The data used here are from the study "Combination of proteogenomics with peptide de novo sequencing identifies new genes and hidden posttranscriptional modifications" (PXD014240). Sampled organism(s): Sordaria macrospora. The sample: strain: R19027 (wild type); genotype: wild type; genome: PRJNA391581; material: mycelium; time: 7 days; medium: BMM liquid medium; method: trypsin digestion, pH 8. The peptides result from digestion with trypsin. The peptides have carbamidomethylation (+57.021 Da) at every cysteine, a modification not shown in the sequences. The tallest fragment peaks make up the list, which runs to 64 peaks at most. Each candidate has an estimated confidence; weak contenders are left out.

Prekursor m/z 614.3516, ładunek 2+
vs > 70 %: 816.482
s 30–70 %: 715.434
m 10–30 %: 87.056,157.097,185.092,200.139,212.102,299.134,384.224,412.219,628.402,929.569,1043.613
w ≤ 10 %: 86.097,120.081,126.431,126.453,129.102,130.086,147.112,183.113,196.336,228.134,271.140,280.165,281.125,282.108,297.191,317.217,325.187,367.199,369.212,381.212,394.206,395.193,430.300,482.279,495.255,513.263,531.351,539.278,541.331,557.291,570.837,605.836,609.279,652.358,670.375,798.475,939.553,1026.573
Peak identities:
147.11  y1 +K
317.22  y3 +GI
430.30  y4 +L
531.35  y5 +T
628.40  y6 +P
715.43  y7 +S
816.48  y8 +T
929.57  y9 +I
1043.61  y10 +N
570.84  y11^2+ +P
185.09  b2 +SP
299.13  b3 +N
412.22  b4 +I
513.26  b5 +T
129.10  y1-18
130.09  y1-17
798.48  y8-18
1026.57  y10-17
281.13  b3-18
282.11  b3-17
394.21  b4-18
395.19  b4-17
495.26  b5-18
157.10  a2
271.14  a3
384.22  a4
605.84  parent-17^2+
200.14  int(NI-28)
212.10  int(PN)
228.13  int(NI)
325.19  int(PNI)
369.21  int(PTLG)
86.10  immonium L/I
87.06  immonium N
Top candidate: SPNITSPTLGIK - 99%
Modified residues: none | Elemental formula: C54H94N14O18 | Monoisotopic mass: 1226.6871 Da | Explained intensity: 93% | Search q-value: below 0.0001